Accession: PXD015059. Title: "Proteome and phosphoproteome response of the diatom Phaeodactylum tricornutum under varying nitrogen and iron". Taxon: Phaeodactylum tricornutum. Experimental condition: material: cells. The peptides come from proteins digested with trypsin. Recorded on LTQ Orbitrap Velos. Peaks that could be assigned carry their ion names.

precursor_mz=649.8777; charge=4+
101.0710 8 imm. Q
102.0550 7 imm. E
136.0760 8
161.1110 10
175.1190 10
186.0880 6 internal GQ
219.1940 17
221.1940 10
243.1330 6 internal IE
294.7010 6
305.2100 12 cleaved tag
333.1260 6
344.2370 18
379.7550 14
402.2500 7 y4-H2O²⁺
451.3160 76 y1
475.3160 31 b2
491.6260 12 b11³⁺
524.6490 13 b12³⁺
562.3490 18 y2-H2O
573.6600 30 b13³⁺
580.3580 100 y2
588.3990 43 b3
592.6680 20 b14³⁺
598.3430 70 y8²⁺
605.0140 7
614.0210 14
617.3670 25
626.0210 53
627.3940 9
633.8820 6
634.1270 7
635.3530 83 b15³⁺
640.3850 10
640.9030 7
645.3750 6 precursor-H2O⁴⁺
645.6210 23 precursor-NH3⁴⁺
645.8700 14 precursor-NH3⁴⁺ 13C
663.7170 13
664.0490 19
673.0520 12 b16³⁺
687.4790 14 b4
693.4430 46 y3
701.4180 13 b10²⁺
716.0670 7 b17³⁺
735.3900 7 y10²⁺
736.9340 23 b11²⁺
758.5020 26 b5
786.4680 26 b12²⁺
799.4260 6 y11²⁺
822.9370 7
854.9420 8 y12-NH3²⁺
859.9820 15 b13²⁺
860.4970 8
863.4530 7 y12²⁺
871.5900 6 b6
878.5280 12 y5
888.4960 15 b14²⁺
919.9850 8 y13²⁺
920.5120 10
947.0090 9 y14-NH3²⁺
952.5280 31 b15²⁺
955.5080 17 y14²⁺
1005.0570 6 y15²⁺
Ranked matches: {"[iTRAQ8plex]-GLIVALQQHHAVM[Oxidation]GQIEK[iTRAQ8plex]": "very strong, 99%"}
Cleavages seen: 15 of 17
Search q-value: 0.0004
Protein's organism: Phaeodactylum tricornutum
Measured neutral mass: 2595.482 Da
Residues the ladder does not order: G1-L2